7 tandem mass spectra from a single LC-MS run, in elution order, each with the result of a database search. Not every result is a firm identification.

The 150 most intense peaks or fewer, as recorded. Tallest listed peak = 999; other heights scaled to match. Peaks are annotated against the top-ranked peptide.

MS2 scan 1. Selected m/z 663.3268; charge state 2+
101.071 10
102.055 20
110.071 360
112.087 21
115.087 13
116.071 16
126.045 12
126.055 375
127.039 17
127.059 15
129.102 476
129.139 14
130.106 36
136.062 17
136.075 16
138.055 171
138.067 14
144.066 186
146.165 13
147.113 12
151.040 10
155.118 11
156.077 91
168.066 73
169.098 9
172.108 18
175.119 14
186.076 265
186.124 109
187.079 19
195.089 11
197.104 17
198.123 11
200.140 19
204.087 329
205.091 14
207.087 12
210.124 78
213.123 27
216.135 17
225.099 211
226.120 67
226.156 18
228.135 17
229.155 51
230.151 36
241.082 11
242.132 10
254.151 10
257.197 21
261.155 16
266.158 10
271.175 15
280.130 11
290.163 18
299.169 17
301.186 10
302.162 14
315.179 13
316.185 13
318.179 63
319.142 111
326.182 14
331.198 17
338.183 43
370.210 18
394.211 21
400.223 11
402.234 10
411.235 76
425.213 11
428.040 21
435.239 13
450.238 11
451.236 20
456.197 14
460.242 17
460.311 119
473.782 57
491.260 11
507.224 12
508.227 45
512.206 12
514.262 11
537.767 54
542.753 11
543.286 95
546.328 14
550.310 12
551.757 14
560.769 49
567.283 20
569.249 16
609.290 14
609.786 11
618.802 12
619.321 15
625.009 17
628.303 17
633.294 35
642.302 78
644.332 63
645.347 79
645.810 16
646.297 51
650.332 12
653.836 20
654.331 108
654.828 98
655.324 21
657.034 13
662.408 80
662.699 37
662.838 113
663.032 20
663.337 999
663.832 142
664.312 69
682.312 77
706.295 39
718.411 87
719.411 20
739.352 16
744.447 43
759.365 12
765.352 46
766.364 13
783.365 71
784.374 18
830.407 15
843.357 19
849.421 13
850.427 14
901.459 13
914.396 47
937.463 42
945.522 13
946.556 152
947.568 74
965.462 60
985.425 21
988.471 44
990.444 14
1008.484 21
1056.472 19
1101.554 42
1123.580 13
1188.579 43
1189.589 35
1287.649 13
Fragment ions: y2 +KN = 261.155, y3 +G = 318.179, y5 +PQ = 543.286, y6 +T = 644.332, y7 +D = 759.365, y8 +A = 830.407, y10 +SA = 988.471, y11 +I = 1101.554, y12 +S = 1188.579, b2 +HS = 225.099, b3 +I = 338.183, b4 +S = 425.213, b6 +AA = 567.283, b7 +D = 682.312, b8 +T = 783.365, b10 +PQ = 1008.484, b2-H2O = 207.087, b8-H2O = 765.352, a2 = 197.104, precursor-H2O^2+ = 654.331, internal PQGK = 411.235, Imm-Q = 101.071, Imm-H = 110.071, precursor-H2O^2+ isotope = 654.828, precursor-H2O^2+ 2nd isotope = 655.324, b8 isotope = 784.374, y12 isotope = 1189.589
Candidates:
1. HSISAADTPQGKN 99%
Bond coverage: 10 of 12

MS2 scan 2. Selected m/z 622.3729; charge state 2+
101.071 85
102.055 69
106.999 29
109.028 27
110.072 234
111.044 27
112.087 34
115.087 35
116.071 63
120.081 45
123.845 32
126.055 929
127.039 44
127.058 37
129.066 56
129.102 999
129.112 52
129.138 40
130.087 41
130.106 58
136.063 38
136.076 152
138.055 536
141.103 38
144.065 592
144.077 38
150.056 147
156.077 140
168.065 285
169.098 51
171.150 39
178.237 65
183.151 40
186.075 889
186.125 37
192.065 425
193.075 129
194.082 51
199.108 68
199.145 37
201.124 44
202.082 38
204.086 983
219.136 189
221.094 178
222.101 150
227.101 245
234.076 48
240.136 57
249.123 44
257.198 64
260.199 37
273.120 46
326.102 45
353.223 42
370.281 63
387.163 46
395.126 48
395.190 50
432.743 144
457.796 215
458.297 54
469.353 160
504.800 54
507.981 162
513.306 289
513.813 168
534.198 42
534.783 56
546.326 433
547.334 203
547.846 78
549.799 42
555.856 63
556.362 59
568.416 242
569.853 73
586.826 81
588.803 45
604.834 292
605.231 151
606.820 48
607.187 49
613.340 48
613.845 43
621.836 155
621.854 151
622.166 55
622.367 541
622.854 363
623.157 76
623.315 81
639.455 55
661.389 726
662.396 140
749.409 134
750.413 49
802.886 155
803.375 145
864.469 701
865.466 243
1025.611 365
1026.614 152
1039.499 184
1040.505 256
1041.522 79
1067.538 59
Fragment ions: y2 +LS = 219.136, b2 +KK = 257.198, b3 +I = 370.281, b4 +V = 469.353, b5 +V = 568.416, b6 +A = 639.455, b10 = 1025.611, b10^2+ = 513.306, b11^2+ +L = 569.853, y2-H2O = 201.124, b10-NH3^2+ = 504.800, Imm-Q = 101.071, b10^2+ isotope = 513.813, b10 isotope = 1026.614
Candidates:
1. KKIVVANSGQLS 90%
Bond coverage: 7 of 11

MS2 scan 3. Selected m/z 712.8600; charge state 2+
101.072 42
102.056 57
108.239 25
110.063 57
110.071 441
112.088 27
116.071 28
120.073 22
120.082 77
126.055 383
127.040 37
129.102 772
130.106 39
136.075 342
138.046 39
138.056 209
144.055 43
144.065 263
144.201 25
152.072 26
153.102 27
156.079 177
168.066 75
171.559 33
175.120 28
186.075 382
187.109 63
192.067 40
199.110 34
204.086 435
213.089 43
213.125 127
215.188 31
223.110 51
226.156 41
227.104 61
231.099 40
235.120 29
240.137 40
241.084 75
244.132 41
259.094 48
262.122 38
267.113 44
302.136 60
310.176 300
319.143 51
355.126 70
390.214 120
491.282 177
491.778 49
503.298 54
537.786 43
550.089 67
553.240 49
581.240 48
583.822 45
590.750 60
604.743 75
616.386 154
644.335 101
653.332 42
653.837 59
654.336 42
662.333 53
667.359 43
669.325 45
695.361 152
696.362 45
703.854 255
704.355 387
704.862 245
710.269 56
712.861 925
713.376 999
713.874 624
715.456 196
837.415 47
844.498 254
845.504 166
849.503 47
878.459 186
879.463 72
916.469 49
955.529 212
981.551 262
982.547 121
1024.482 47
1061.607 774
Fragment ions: y3 +RNT = 390.214, y4 +I = 503.298, y5 +L = 616.386, y6 +V = 715.456, y7 +E = 844.498, y8 +H = 981.551, y8^2+ = 491.282, y10^2+ +NA = 583.822, b2 +EE = 259.094, b5 +NAH = 581.240, b6 +E = 710.269, b11^2+ = 653.332, b2-H2O = 241.084, b3-H2O = 355.126, b11-H2O^2+ = 644.335, a1 = 102.056, a2 = 231.099, a5 = 553.240, precursor-H2O^2+ = 703.854, precursor-NH3^2+ = 704.355, Imm-H = 110.071, Imm-R-NH3 = 112.088, b11^2+ isotope = 653.837, b11^2+ 2nd isotope = 654.336, precursor-NH3^2+ isotope = 704.862, y7 isotope = 845.504, y8 isotope = 982.547
Candidates:
1. EENAHEVLIRNT 99%
Bond coverage: 8 of 11

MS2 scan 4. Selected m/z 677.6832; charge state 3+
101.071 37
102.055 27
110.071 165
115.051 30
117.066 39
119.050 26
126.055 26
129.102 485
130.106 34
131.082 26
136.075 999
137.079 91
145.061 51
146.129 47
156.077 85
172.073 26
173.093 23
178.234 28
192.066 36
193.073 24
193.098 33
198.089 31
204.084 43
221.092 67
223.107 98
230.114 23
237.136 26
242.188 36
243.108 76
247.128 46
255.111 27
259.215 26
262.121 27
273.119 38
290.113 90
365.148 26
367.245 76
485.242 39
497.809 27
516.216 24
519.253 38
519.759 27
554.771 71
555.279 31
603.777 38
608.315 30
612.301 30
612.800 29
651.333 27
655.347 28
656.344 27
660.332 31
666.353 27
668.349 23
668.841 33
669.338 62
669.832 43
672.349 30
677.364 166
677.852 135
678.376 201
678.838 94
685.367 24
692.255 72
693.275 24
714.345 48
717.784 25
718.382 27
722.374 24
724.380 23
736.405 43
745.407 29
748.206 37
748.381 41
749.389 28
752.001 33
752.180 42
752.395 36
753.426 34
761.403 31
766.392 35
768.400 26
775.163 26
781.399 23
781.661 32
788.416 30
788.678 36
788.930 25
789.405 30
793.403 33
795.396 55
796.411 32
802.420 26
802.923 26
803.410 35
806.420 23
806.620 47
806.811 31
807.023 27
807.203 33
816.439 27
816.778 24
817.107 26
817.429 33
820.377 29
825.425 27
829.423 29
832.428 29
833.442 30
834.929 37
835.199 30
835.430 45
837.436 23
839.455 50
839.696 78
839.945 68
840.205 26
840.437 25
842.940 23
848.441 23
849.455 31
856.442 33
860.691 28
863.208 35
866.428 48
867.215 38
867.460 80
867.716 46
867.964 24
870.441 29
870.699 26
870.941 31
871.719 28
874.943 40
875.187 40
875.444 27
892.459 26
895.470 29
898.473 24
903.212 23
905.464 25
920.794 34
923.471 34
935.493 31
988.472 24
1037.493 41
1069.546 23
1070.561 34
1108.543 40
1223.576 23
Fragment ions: b3 +RPI = 367.245, b6 +PDS = 666.353, b7 +E = 795.396, b8 +A = 866.428, b10 +GN = 1037.493, b10^2+ = 519.253, b11 +A = 1108.543, b11^2+ = 554.771, b12 +D = 1223.576, b16^2+ = 825.425, b2-NH3 = 237.136, b12-NH3^2+ = 603.777, internal AGN = 243.108, Imm-E = 102.055, Imm-Y = 136.075, Imm-Y isotope = 137.079, b10^2+ isotope = 519.759
Candidates:
1. RPIPDSEAGNADLSLLSYL 85%
2. other 15%
Bond coverage: 8 of 18

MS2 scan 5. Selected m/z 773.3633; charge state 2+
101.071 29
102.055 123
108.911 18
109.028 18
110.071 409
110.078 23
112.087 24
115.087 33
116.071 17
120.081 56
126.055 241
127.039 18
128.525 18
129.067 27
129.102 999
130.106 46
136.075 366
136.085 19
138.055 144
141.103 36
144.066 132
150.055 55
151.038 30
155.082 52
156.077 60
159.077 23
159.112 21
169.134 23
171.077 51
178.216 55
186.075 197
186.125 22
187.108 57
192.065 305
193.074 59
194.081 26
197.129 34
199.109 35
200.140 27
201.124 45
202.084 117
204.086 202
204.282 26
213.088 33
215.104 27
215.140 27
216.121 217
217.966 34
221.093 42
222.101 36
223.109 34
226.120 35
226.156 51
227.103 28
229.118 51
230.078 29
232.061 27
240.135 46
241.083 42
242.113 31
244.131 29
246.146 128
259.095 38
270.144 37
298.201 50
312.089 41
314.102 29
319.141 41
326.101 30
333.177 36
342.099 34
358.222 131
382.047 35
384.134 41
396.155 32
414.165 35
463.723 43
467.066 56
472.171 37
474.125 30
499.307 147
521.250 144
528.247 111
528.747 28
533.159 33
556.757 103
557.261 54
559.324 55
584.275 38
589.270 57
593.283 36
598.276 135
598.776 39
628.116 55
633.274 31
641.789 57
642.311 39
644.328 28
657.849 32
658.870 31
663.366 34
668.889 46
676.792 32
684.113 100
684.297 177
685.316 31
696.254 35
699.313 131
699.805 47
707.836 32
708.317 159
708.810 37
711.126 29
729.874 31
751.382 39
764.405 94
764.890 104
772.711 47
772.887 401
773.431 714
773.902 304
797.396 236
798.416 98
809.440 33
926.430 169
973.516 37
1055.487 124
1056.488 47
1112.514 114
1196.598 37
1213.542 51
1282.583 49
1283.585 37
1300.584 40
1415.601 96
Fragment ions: y2 +NL = 246.146, y3 +S = 333.177, b2 +PG = 155.082, b5 +TQH = 521.250, b7 +YI = 797.396, b8 +E = 926.430, b8^2+ = 463.723, b9 +E = 1055.487, b9^2+ = 528.247, b10 +G = 1112.514, b10^2+ = 556.757, b11 +T = 1213.542, b12 +S = 1300.584, y2-NH3 = 229.118, b11-H2O^2+ = 598.276, b12-H2O = 1282.583, b12-H2O^2+ = 641.789, b13-NH3^2+ = 699.313, Imm-Q = 101.071, Imm-E = 102.055, Imm-H = 110.071, Imm-Y = 136.075, b9^2+ isotope = 528.747, b10^2+ isotope = 557.261, b11-H2O^2+ isotope = 598.776, b9 isotope = 1056.488, b12-H2O isotope = 1283.585
Candidates:
1. PGTQHYIEEGTSNL 98%
Bond coverage: 8 of 13

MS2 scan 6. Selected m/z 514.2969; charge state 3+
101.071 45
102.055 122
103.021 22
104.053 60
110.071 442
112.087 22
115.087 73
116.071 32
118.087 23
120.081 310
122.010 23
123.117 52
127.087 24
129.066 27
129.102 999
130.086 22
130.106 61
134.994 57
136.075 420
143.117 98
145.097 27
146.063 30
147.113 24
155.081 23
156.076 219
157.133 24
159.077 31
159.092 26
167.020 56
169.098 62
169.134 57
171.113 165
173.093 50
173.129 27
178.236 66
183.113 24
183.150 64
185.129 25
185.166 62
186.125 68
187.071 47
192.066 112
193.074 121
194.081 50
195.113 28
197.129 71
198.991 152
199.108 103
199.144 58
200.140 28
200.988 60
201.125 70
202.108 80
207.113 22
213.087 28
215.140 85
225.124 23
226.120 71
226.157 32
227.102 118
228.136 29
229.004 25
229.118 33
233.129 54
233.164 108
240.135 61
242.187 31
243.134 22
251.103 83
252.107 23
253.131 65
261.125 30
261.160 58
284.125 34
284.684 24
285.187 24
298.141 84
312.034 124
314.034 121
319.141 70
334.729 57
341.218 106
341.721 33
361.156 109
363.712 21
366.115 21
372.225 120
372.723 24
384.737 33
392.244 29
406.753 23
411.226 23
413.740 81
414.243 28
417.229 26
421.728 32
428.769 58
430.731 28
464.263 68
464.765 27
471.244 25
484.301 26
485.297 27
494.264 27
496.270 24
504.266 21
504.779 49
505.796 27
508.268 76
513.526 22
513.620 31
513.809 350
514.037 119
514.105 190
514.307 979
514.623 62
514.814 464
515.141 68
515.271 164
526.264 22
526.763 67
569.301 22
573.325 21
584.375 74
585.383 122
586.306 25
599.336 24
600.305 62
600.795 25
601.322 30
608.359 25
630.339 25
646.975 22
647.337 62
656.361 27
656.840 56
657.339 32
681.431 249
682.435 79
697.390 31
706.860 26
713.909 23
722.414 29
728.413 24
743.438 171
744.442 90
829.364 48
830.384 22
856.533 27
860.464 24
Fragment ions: y1 +V = 118.087, y5 = 584.375, y6 +P = 681.431, y6^2+ = 341.218, y13^2+ = 722.414, b2 +PE = 227.102, b3 +A = 298.141, b4 +L = 411.226, b6 +TG = 569.301, b7 +K = 697.390, b8^2+ +Y = 430.731, y2-H2O = 228.136, y2-NH3 = 229.118, y13-NH3^2+ = 713.909, b5-H2O = 494.264, b8-H2O^2+ = 421.728, a2 = 199.108, Imm-Q = 101.071, Imm-E = 102.055, Imm-Y = 136.075, y6^2+ isotope = 341.721, y6 isotope = 682.435
Candidates:
1. PEALTGKYPPKIQV 80%
2. other 20%

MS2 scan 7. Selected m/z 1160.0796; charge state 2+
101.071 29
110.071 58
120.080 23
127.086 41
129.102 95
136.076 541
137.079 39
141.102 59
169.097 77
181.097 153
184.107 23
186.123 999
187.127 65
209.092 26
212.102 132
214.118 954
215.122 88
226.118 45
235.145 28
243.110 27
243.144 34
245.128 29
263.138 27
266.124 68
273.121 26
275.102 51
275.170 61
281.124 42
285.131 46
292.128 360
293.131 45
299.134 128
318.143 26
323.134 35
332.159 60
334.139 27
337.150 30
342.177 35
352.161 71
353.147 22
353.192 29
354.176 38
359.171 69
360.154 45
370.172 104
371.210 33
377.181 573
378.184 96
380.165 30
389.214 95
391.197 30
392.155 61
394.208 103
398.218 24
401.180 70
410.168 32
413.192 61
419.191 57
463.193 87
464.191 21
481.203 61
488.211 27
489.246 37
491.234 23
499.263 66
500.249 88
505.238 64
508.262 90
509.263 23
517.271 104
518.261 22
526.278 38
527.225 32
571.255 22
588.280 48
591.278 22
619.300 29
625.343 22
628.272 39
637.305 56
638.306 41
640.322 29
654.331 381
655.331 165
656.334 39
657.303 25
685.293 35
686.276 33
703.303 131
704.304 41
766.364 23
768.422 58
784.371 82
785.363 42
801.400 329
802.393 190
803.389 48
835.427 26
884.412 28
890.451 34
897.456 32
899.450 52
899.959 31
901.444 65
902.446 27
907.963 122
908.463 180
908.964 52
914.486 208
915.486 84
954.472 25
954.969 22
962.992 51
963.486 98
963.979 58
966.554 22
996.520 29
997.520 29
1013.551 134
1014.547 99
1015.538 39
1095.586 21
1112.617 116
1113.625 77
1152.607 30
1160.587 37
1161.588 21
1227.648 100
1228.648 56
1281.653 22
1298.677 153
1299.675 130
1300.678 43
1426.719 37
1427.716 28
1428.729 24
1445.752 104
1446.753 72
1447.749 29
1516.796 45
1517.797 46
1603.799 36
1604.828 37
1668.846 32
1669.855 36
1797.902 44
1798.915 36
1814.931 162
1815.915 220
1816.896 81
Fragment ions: y2 +KQ = 275.170, y3 +N = 389.214, y4 +Q = 517.271, y5 +H = 654.331, y6 +F = 801.400, y7 +I = 914.486, y8 +V = 1013.551, y9 +V = 1112.617, y10 +D = 1227.648, y11 +A = 1298.677, y12 +F = 1445.752, y13 +A = 1516.796, y16 +PNS = 1814.931, y16^2+ = 907.963, b2 +NV = 214.118, b3 +Y = 377.181, b4 +Q = 505.238, y4-H2O = 499.263, y4-NH3 = 500.249, y5-NH3 = 637.305, y6-NH3 = 784.371, y7-NH3 = 897.456, y8-NH3 = 996.520, y9-NH3 = 1095.586, y11-NH3 = 1281.653, y16-NH3 = 1797.902, y16-NH3^2+ = 899.450, y17-H2O^2+ = 962.992, y17-NH3^2+ = 963.486, b3-H2O = 359.171, b3-NH3 = 360.154, b4-NH3 = 488.211, b7-H2O = 785.363, a2 = 186.123, internal PN-CO = 184.107, internal PN = 212.102, internal QP = 226.118, internal VY-CO = 235.145, internal QN = 243.110, internal NK = 243.144, internal VY = 263.138, internal HQ = 266.124, internal NSA = 273.121, internal PNS-H2O = 281.124, internal YQ = 292.128, internal PNS = 299.134, internal FAD = 334.139, internal PNSA = 370.172, internal HQN = 380.165, internal VYQ = 391.197, internal IFH = 398.218, internal FHQ = 413.192, internal HQNK = 508.262, internal IFHQ = 526.278, internal PNSAFA = 588.280, Imm-Q = 101.071, Imm-H = 110.071, Imm-F = 120.080, Imm-Y = 136.076, Imm-Y isotope = 137.079, a2 isotope = 187.127, b2 isotope = 215.122, internal YQ isotope = 293.131, b3 isotope = 378.184, internal HQNK isotope = 509.263, y5-NH3 isotope = 638.306, y5 isotope = 655.331, y5 2nd isotope = 656.334, y16-NH3^2+ isotope = 899.959, y16^2+ isotope = 908.463, y16^2+ 2nd isotope = 908.964, y7 isotope = 915.486, y17-NH3^2+ isotope = 963.979, y8-NH3 isotope = 997.520, y8 isotope = 1014.547, y9 isotope = 1113.625, y10 isotope = 1228.648, y11 isotope = 1299.675, y11 2nd isotope = 1300.678, y12 isotope = 1446.753, y12 2nd isotope = 1447.749, y13 isotope = 1517.797, y16-NH3 isotope = 1798.915
Candidates:
1. NVYQPNSAFADVVIFHQNKQ 99%
Bond coverage: 15 of 19

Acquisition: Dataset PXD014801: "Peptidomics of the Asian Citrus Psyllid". Material from Diaphorina citri was analysed. Peptides extracted with phenol, chloroform/methanol or TCA/acetone methods, separated by centrifugal ultrafiltration, desalted, and analysed by high-resolution LC-MS/MS on an Orbitrap Fusion Lumos. The peptides were analyzed without enzymatic digestion. Instrument for these spectra: Orbitrap Fusion Lumos.